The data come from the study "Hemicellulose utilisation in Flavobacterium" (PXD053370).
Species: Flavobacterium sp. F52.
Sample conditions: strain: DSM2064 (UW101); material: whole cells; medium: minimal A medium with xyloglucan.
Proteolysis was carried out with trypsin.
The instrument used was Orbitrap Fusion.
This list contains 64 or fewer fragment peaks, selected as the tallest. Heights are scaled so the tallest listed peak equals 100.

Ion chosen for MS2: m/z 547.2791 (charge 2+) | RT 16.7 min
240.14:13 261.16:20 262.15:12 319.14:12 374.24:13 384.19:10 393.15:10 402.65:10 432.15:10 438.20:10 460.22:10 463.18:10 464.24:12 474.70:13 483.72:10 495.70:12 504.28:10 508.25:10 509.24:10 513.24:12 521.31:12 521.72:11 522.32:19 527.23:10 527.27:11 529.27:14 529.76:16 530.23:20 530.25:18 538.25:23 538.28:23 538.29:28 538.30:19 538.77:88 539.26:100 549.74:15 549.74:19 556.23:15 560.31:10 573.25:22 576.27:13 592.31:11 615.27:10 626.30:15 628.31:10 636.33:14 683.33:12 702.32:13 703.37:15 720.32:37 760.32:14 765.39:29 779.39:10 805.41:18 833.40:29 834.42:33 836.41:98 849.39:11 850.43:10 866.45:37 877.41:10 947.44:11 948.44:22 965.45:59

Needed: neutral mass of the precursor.
By the relation M = (m/z − 1.00728) × 2, M is 1092.544 Da.

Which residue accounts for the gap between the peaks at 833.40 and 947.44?
That is a gap of 114.04, so it matches asparagine (N) (residue mass 114.04).

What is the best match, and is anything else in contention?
{"KEAEDFLNK": "very strong"}

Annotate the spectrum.
y2 (261.16), y3 (374.24), y4 (521.31), y5 (636.33), y7 (836.41), y8 (965.45), b5 (573.25), b6 (720.32), b7 (833.40), b8 (947.44), y4-NH3 (504.28), y8-NH3 (948.44), b2-H2O (240.14), b5-NH3 (556.23), a7 (805.41), parent-H2O^2 (538.28), parent-NH3^2 (538.77), parent-NH3^2 13C (539.26)

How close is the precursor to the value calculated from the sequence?
The error is -1.4 ppm relative to the theoretical m/z of 547.2798.